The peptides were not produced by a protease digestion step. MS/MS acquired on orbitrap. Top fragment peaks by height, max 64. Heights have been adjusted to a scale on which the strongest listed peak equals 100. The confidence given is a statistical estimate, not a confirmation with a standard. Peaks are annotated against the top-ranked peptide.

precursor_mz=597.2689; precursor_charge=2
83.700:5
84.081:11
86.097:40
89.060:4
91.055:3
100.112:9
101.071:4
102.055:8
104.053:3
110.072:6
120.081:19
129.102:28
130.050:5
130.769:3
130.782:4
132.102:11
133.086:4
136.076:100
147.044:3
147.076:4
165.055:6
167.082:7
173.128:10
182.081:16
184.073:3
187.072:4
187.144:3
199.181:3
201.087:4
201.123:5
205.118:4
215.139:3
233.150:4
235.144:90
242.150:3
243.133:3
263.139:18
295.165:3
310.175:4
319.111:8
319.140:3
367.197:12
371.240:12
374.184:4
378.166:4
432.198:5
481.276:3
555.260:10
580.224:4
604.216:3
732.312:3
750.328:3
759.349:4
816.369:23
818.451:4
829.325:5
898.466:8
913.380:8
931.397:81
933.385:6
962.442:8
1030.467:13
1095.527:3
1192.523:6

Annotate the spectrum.
y1 = 182.081, y2 = 310.175, y3 = 367.197, y5 = 555.260, y7 = 759.349, y8 = 816.369, y9 = 931.397, y10 = 1030.467, b2 = 263.139, b3 = 378.166, y9-H2O = 913.380, a2 = 235.144, internal GGFG = 319.140, internal GMGK = 374.184, immonium K-NH3 = 84.081, immonium M = 104.053, immonium F = 120.081, immonium Y = 136.076

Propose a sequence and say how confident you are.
{"YVDGGFGMGKY": "near certain, 99%"}

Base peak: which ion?
The annotation at m/z 136.076 is immonium Y, which stands for the immonium ion of tyrosine.

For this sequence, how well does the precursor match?
That is an error of +0.8 ppm, since the calculated m/z is 597.2684.